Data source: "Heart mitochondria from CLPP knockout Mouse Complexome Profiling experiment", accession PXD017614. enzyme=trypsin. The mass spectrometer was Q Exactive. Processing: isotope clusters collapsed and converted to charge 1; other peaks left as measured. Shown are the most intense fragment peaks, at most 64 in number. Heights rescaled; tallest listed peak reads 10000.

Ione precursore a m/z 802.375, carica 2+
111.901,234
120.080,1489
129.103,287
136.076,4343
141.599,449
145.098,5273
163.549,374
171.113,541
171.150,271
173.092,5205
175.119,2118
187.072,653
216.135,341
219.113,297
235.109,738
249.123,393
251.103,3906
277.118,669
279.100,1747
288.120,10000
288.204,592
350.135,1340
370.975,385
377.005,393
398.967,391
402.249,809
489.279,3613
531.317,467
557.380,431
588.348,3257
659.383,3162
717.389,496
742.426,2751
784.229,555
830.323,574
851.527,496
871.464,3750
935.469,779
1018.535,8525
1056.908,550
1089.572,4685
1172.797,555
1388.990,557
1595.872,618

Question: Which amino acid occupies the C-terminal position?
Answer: Arginine, written R.

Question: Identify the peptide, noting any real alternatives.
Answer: TADYAFEM(+15.99)AVSNIR
Match probability: 0.99

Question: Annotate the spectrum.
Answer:
mz,ion
288.120,b3
1018.535,y9-64
145.098,a2
173.092,b2
1089.572,y10-64
136.076,imm Y
251.103,internal-DY-28
871.464,y8-64
489.279,y4
588.348,y5
659.383,y6
742.426,y7-64
175.119,y1
279.100,internal-DY
120.080,imm F
350.135,internal-ADY
402.249,y3
935.469,y8
235.109,internal-YA
277.118,internal-FE
187.072,internal-AD
288.204,y2
171.113,internal-AV
249.123,internal-FE-28
219.113,internal-AF

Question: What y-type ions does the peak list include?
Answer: y1, y2, y3, y4, y5, y6 and y8.

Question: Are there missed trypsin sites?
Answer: None.

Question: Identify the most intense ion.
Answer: Ion b3 is the peak at m/z 288.120: the first 3 residues (TAD), charge 1+.